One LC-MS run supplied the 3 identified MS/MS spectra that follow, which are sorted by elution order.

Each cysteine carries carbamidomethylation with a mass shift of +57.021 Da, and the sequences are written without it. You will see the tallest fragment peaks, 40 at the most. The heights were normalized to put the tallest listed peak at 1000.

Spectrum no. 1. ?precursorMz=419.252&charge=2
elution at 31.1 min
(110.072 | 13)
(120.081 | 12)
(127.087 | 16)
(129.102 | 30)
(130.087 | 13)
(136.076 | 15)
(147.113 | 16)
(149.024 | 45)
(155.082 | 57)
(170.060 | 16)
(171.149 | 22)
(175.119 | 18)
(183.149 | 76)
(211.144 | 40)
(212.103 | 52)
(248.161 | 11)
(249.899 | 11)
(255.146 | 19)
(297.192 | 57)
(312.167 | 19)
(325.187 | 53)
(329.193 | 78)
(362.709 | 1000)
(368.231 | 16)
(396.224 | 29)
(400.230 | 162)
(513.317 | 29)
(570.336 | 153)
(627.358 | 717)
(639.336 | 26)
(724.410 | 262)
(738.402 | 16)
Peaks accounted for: y1 +R at 175.119, y3 +GP at 329.193, y4 +A at 400.230, y5 +L at 513.317, y6 +G at 570.336, y7 +G at 627.358, y8 +P at 724.410, y8²⁺ at 362.709, b2 +LP at 211.144, b4 +GG at 325.187, y2-NH3 at 255.146, y3-NH3 at 312.167, a2 at 183.149, a4 at 297.192, internal PG-CO at 127.087, internal PG at 155.082, internal PGG at 212.103, internal PGGLA at 396.224
Candidates, best first:
1. LPGGLAGPR [99%]
Modified residues: none

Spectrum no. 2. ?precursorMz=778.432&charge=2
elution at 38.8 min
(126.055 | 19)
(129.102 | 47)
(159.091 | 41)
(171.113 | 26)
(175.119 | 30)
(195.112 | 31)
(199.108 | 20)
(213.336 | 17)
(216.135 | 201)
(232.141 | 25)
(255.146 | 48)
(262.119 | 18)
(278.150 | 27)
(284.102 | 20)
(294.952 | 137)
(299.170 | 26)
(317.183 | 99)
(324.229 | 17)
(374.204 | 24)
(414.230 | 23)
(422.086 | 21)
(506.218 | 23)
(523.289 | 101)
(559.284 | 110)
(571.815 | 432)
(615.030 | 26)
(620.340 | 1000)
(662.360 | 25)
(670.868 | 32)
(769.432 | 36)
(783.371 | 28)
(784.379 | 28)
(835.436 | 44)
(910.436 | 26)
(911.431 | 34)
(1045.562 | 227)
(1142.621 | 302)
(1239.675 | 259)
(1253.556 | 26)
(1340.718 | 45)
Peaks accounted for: y1 +R at 175.119, y2 +G at 232.141, y5 +PTE at 559.284, y7 +YL at 835.436, y9 +PL at 1045.562, y9²⁺ at 523.289, y10 +P at 1142.621, y10²⁺ at 571.815, y11 +P at 1239.675, y11²⁺ at 620.340, y12 +T at 1340.718, y12²⁺ at 670.868, b2 +SK at 216.135, b3 +T at 317.183, b4 +P at 414.230, y12-NH3²⁺ at 662.360, b2-NH3 at 199.108, b3-H2O at 299.170, precursor-H2O²⁺ at 769.432, internal PP at 195.112
Candidates, best first:
1. SKTPPPLYLPTEGR [99%]
Modified residues: none

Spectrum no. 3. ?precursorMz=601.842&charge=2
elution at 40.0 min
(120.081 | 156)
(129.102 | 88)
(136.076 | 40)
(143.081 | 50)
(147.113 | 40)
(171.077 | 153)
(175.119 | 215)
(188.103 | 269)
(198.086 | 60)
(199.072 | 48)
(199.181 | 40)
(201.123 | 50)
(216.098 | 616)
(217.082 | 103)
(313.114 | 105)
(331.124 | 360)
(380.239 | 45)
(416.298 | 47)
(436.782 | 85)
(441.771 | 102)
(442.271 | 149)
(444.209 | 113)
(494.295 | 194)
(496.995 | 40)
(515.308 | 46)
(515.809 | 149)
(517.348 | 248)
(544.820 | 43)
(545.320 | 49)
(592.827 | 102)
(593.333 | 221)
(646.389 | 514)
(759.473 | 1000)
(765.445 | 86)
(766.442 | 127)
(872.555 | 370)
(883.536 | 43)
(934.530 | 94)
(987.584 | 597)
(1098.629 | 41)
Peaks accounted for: y1 +R at 175.119, y3 +LK at 416.298, y4 +T at 517.348, y5 +E at 646.389, y6 +L at 759.473, y6²⁺ at 380.239, y7 +I at 872.555, y7²⁺ at 436.782, y8 +D at 987.584, y8²⁺ at 494.295, y9²⁺ +T at 544.820, b2 +NT at 216.098, b3 +D at 331.124, b4 +I at 444.209, b2-H2O at 198.086, b2-NH3 at 199.072, b3-H2O at 313.114, a2 at 188.103, precursor-NH3²⁺ at 593.333, internal TD at 217.082, y9²⁺ M+1 at 545.320
Candidates, best first:
1. NTDILETLKR [99%]
Modified residues: none

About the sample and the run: In terms of species, the sample is from Homo sapiens. Fragmentation technique: HCD.